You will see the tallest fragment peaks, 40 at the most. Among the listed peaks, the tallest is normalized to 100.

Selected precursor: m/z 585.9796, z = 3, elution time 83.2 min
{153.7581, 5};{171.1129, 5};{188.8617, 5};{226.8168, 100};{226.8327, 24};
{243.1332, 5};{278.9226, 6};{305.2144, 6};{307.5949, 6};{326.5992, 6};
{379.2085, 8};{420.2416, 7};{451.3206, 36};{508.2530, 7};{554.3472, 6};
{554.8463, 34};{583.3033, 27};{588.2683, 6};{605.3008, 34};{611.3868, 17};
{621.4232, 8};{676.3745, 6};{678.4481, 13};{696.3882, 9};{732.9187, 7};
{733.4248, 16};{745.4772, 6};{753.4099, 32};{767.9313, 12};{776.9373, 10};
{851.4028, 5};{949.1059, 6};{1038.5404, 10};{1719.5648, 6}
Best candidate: (+304.21)-N(+0.98)YLGIDGIPEFGR 0.99
Modifications: a TMTpro tag on the N-terminus and deamidation on N1
Elemental formula: C74[13C]7H123N17[15N]2O24
Calculated mass: 1754.9164 Da
Residues whose order the peaks leave open: I5-G7, F11-R13
Fragment ions: [(305.2144, "tag ion"), (379.2085, "y3"), (420.2416, "b1"), (508.2530, "y4"), (583.3033, "b2"), (605.3008, "y5"), (696.3882, "b3"), (753.4099, "b4"), (1038.5404, "b7")]

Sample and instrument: The peptides come from proteins digested with trypsin. Instrument | Orbitrap Fusion Lumos.